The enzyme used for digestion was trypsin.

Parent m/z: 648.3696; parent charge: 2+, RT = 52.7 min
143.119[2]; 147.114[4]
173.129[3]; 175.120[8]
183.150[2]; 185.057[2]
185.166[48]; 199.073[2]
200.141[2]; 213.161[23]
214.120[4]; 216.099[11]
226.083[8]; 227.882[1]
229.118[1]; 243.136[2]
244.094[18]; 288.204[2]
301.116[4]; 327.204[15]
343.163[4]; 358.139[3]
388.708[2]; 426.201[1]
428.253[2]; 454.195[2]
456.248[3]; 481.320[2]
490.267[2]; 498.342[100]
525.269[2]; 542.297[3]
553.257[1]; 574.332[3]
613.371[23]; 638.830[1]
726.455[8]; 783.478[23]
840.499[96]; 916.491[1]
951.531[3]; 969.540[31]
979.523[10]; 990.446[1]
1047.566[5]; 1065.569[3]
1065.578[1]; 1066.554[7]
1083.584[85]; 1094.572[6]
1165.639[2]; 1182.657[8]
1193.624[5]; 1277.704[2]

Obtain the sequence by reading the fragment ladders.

The 2+ precursor ion, m/z 648.3696, has neutral mass 1294.725 Da.

y series, C-terminal residue first, counted from water plus a proton (19.018):
y1 175.120: +156.102 = R
y2 288.204: +113.084 = L/I
y4 498.342: +210.138 = tentatively L/I + P, order unknown
y5 613.371: +115.029 = D
y6 726.455: +113.084 = L/I
y7 783.478: +57.023 = G
y8 840.499: +57.021 = G
y9 969.540: +129.041 = E
y10 1083.584: +114.044 = N
y11 1182.657: +99.073 = V
Beyond the last y ion, up to the whole peptide (MH+): 113.07 = L/I

b series from the N-terminal end, starting value H+ (1.007):
b2 213.161: +212.154 = tentatively L/I + V, order unknown
b3 327.204: +114.043 = N
b4 456.248: +129.044 = E

Together the steps give LVNEGGLD[210.138]LR, with each open stretch written as its mass. L is written for L/I.

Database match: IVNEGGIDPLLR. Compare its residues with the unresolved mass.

- PL: calculated 210.137, observed 210.138
Peptide mass: 1294.725 Da (calculated).

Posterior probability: 99%
Identified fragments:
| m/z | ion |
|---|---|
| 498.342 | y(4)+ |
| 840.499 | y(8)+ |
| 1083.584 | y(10)+ |
| 185.166 | a(2)+ |
| 969.540 | y(9)+ |
| 783.478 | y(7)+ |
| 613.371 | y(5)+ |
| 213.161 | b(2)+ |
| 244.094 | NE internal |
| 327.204 | b(3)+ |
| 216.099 | NE-CO internal |
| 175.120 | y(1)+ |
| 1182.657 | y(11)+ |
| 726.455 | y(6)+ |
| 226.083 | NE-H2O internal |
| 1066.554 | y(10)-NH3+ |
| 214.120 | VN internal |
| 343.163 | VNE internal |
| 301.116 | NEG internal |
| 1065.569 | y(10)-H2O+ |
| 951.531 | y(9)-H2O+ |
| 358.139 | NEGG internal |
| 456.248 | b(4)+ |
| 542.297 | y(10)++ |
| 428.253 | a(4)+ |
| 288.204 | y(2)+ |
| 481.320 | y(4)-NH3+ |
| 229.118 | ID internal |